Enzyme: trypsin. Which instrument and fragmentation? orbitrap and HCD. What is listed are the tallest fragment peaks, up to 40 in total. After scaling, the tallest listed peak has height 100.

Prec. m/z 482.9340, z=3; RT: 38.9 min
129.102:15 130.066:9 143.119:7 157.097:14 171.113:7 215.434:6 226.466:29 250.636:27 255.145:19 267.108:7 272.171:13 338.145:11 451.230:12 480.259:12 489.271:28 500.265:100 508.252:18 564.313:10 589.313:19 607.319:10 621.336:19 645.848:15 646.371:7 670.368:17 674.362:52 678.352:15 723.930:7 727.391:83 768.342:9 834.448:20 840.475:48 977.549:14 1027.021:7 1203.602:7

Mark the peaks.
272.171: y2 +PR, 500.265: y4 +PM, 250.636: y4^2, 670.368: y6 +GI, 727.391: y7 +G, 840.475: y8 +L, 489.271: y9^2 +H, 589.313: y11^2 +AE, 645.848: y12^2 +L, 674.362: y13^2 +G, 157.097: b2 +VG, 607.319: b6, 834.448: b9 +LGG, 255.145: y2-17, 129.102: a2, 143.119: internal GL-28, 171.113: internal GL, 267.108: internal EH, 338.145: internal AEH, 451.230: internal LAEH

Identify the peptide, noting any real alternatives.
VGLAEHLGGIPMPR
Match confidence: confident, 99%